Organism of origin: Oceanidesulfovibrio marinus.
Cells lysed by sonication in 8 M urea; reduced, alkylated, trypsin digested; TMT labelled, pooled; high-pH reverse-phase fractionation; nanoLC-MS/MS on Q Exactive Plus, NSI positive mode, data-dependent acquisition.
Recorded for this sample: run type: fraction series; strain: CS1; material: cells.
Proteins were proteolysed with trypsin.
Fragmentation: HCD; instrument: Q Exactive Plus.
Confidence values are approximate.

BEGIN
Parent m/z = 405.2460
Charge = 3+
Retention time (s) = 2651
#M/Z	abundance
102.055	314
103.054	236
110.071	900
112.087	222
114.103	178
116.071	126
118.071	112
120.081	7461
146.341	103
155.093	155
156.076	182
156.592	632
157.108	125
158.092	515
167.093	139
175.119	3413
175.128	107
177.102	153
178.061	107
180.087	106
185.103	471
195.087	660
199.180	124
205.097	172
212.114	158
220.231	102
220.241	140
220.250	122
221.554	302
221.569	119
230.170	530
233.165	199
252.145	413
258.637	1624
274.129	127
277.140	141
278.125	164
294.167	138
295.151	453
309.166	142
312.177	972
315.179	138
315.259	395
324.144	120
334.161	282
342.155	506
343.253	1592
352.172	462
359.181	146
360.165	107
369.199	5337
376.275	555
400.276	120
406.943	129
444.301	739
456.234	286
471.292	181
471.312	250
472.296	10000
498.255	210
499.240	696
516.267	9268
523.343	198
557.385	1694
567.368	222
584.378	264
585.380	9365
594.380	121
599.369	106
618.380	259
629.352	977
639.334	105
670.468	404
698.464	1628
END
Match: (tmt)-LELIFGHR
Match confidence: firm, 99%
Modifications: a TMT 6/10/11-plex tag on the N-terminus
Chemical formula: C54[13C]4H93N14[15N]O13
Error: -1.7 ppm
Share of listed intensity explained: 90%
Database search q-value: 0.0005
Protein: Dihydroorotate dehydrogenase electron transfer subunit (DQK91_20005, A0A6P1ZAX2)
Protein positions: 147-154
Protein's organism: Oceanidesulfovibrio marinus
Measured neutral mass: 1212.716 Da
Stretches of unproven order: none
Matched peaks: 102.055 E immonium; 110.071 H immonium; 112.087 R-NH3 immonium; 120.081 F immonium; 156.592 y2^2+; 157.108 y1-H2O; 158.092 y1-NH3; 167.093 internal-GH-CO; 175.119 y1; 177.102 internal-FG-CO; 185.103 y3^2+; 195.087 internal-GH; 205.097 internal-FG; 230.170 cleaved tag; 258.637 y4^2+; 294.167 y2-H2O; 295.151 y2-NH3; 312.177 y2; 315.179 y5^2+; 315.259 a1; 342.155 internal-FGH; 343.253 b1; 352.172 y3-NH3; 369.199 y3; 444.301 a2; 472.296 b2; 498.255 y4-H2O; 499.240 y4-NH3; 516.267 y4; 557.385 a3; 567.368 b3-H2O; 585.380 b3; 629.352 y5; 670.468 a4; 698.464 b4